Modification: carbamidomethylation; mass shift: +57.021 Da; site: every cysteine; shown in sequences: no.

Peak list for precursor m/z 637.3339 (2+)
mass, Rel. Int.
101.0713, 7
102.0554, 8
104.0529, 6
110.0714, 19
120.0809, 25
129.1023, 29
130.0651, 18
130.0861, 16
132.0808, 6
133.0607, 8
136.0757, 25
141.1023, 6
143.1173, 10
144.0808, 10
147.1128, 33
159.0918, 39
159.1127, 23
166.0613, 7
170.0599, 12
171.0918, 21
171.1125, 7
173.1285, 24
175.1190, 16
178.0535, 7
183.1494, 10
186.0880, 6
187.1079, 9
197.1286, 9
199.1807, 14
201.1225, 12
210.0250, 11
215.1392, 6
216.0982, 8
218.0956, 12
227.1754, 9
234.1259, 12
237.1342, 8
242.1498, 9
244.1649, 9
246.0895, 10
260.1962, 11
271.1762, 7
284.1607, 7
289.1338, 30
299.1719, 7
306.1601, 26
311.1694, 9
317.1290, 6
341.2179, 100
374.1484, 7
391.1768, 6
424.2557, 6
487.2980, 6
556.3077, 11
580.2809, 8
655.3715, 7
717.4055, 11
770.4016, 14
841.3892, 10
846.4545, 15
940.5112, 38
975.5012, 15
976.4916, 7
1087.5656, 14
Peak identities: 147.1128 y1, 244.1649 y2, 341.2179 y3, 556.3077 y5, 655.3715 y6, 770.4016 y7, 940.5112 y9, 1087.5656 y10, 391.1768 b3, 129.1023 y1-H2O, 130.0861 y1-NH3, 306.1601 a2, 101.0713 Q immonium, 120.0809 F immonium, 159.0918 W immonium
Leading candidate: WFGLDVSQPPK, 99%
Modified residues: none; Precursor mass error: +2.3 ppm; Share of listed intensity explained: 41%; Observed mass: 1272.653 Da; Residues the ladder does not order: S7-Q8

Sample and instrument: Proteolytic enzyme: trypsin. Fragment peaks have been charge-reduced to 1+ wherever their charge could be determined.